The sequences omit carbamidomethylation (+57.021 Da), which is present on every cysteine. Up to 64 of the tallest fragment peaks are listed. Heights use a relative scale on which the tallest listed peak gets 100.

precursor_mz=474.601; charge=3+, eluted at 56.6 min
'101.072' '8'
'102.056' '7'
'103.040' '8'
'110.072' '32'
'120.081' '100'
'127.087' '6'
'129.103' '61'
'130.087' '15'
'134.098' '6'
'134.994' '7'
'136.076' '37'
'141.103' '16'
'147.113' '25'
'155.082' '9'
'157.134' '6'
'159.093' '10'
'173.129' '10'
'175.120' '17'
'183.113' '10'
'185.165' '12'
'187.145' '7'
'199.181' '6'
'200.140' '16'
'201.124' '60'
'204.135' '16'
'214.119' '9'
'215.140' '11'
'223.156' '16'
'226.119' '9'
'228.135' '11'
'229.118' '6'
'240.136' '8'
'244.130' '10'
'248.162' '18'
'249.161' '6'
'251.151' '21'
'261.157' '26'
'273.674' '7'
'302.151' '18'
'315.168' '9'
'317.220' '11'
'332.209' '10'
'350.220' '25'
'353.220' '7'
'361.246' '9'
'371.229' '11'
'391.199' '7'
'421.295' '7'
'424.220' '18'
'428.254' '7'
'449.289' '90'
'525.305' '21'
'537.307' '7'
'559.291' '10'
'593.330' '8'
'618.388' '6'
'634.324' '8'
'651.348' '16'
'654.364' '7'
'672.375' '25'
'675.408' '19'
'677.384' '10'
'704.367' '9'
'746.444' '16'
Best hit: KEIPGFVNLYNK (99%)
Monoisotopic mass: 1420.7715 Da; Intensity explained: 41%; Cleavages seen: 8 of 11; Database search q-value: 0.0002; Neutral mass: 1420.781 Da
Marked peaks: y1 147.113; y2 261.157; y3 424.220; y4 537.307; y5 651.348; b3 371.229; b5 525.305; b6 672.375; y1-H2O 129.103; y1-NH3 130.087; y2-NH3 244.130; y5-NH3 634.324; b2-H2O 240.136; b3-H2O 353.220; b6-H2O 654.364; int. PGF 302.151; int. NLY 391.199; imm E 102.056; imm F 120.081; imm Y 136.076
Probably mixed in: HIVVPMAGGSLITK, charge 3, m/z 474.95; its peaks: y2 248.162; b2 251.151; b3 350.220; y3 361.246; b4 449.289; y6 618.388; y7 675.408; b6 677.384; y8 746.444

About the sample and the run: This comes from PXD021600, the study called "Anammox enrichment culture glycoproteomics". Organisms in this study: Candidatus Kuenenia stuttgartensis and Candidatus Brocadia sapporoensis. Sample conditions: material: enrichment culture biomass. Protease: trypsin. Spectra from Q Exactive, fragmentation method HCD.